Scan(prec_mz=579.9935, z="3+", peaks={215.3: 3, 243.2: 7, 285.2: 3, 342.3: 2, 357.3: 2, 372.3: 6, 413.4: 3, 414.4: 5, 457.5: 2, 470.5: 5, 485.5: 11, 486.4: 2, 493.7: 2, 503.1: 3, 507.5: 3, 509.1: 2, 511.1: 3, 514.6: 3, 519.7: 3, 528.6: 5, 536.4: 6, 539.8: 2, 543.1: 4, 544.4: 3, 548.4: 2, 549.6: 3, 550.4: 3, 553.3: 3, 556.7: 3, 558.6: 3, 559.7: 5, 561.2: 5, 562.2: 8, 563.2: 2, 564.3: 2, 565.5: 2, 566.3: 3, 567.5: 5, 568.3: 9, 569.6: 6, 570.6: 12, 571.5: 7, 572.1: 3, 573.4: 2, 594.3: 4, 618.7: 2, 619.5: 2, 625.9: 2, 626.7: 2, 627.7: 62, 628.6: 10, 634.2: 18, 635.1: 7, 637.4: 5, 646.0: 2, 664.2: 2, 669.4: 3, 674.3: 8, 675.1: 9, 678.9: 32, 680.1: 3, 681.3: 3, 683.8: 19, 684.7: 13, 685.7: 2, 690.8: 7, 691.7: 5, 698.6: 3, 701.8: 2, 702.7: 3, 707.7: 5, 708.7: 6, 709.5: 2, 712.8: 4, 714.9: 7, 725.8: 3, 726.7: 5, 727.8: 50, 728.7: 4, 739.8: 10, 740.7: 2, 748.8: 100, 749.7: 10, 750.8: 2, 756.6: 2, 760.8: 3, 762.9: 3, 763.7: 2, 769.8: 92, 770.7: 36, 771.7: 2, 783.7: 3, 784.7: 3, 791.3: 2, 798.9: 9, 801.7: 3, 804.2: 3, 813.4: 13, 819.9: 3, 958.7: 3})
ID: LEELPEKSEGGVLLPK
How sure: 0.99
Alternatives: none close
Calculated mass: 1736.9560 Da; Precursor mass error: +1.5 ppm; Intensity explained: 29%; Bond coverage: 6 of 15; Protein match: 10 kDa chaperonin (SELMODRAFT_132827, D8T688); Protein positions: 14-29; Protein's organism: Selaginella moellendorffii; Measured neutral mass: 1736.959 Da
Peak annotations: {"b3": 372.3, "y4": 470.5, "b4": 485.5, "b4 13C": 486.4, "y5": 569.6, "y12++": 627.7, "y13-H2O++": 675.1, "y7 or y13++": 683.8, "y14++": 748.8, "y15++": 813.4}

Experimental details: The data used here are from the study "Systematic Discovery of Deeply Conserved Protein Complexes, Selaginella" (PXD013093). Source organism: Selaginella moellendorffii. Sample conditions: run type: fraction series; material: green tissue; extract: native protein extract, size exclusion chromatography; fraction: SEC fraction 23. Protease used: trypsin. What were the spectra measured on? Orbitrap Fusion Lumos. Fragment tolerance: 0.5 m/z.